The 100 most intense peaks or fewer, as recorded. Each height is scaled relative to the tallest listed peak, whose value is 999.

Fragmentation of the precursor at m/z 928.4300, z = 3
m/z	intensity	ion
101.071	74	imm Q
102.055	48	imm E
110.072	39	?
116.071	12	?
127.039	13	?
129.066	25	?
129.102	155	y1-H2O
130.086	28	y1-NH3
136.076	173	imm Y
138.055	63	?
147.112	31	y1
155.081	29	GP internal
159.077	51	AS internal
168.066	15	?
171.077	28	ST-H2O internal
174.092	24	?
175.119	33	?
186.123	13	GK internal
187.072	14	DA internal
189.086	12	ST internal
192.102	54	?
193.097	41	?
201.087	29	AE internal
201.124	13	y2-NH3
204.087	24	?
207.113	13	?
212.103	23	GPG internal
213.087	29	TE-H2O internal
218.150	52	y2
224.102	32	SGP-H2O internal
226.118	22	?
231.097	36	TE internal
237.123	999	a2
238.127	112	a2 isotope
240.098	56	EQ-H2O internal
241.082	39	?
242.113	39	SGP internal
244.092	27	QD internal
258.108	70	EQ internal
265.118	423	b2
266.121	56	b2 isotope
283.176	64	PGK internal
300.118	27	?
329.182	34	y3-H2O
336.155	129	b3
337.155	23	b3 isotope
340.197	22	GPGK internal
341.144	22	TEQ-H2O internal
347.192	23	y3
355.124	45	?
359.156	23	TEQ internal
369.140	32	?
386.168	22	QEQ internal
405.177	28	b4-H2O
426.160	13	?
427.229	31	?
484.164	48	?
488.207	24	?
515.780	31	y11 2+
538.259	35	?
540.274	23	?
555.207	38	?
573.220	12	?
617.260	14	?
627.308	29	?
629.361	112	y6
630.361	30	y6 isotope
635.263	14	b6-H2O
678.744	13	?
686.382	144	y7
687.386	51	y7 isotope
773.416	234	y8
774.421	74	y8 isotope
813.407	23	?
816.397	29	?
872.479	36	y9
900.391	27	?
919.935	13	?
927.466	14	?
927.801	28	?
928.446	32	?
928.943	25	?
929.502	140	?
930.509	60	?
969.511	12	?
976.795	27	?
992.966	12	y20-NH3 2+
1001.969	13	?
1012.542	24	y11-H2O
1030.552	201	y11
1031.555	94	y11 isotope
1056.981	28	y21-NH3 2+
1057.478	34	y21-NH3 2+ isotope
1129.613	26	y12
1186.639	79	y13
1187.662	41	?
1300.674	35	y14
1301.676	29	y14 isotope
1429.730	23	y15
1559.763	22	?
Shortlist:
#1 TYASTEQEQDAEENGVTGVSGPGKEAK at M+1 (90%)
PTMs: none; Protein match: Multidrug resistance-associated protein 1 (ABCC1, P33527); Protein's organism: Homo sapiens; Residues whose order the peaks leave open: T1-Y2, S4-E12, T17-G18, P22-K24

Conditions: Sample origin: Homo sapiens. Sample details: material: primary fibroblasts; treatment: untreated control; extract: cytoplasmic fraction; method: LC-MS/MS data-dependent, Q Exactive, label-free. The sample was digested using trypsin. The data were collected using HCD fragmentation.